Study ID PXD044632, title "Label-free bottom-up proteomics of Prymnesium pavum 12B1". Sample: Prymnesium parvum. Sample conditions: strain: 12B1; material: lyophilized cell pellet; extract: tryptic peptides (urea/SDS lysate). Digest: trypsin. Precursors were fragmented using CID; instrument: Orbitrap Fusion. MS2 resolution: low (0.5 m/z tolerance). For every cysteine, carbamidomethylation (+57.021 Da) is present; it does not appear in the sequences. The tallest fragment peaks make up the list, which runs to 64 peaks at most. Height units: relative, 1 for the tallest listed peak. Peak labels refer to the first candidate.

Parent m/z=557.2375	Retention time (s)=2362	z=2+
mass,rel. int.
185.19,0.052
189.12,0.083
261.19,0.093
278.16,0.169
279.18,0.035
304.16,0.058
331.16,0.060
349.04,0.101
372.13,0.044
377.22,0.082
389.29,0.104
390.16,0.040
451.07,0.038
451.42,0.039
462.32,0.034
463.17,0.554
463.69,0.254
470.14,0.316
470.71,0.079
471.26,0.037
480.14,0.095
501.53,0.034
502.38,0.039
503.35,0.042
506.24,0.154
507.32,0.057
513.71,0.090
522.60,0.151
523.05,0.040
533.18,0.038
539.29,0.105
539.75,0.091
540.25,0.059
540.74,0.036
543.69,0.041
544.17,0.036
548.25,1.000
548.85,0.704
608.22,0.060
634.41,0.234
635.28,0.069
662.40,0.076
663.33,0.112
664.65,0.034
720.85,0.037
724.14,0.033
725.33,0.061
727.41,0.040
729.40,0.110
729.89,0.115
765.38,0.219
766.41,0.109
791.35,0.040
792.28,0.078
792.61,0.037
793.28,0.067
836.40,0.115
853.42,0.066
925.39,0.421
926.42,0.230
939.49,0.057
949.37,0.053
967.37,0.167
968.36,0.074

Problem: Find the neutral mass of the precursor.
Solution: 1112.460 Da [(m/z − 1.00728) × 2].

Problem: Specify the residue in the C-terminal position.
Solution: That is lysine (K).

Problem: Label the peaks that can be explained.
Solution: 278.16 y(2)+ +MK | 377.22 y(3)+ +V | 506.24 y(4)+ +E | 634.41 y(5)+ +Q | 765.38 y(6)+ +M | 925.39 y(7)+ +C | 463.17 y(7)++ | 513.71 y(8)++ +T | 189.12 b(2)+ +ST | 349.04 b(3)+ +C | 480.14 b(4)+ +M | 608.22 b(5)+ +Q | 836.40 b(7)+ +EV | 967.37 b(8)+ +M | 261.19 y(2)-NH3+ | 331.16 b(3)-H2O+ | 949.37 b(8)-H2O+ | 548.25 precursor-H2O++ | 507.32 y(4)+ 13C | 635.28 y(5)+ 13C | 766.41 y(6)+ 13C | 926.42 y(7)+ 13C | 968.36 b(8)+ 13C

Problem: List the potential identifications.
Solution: STCMQEVMK
Chance of being right: 0.99
Lower-ranked matches: none in contention

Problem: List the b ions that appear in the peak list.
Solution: b2, b3, b4, b5, b7 and b8.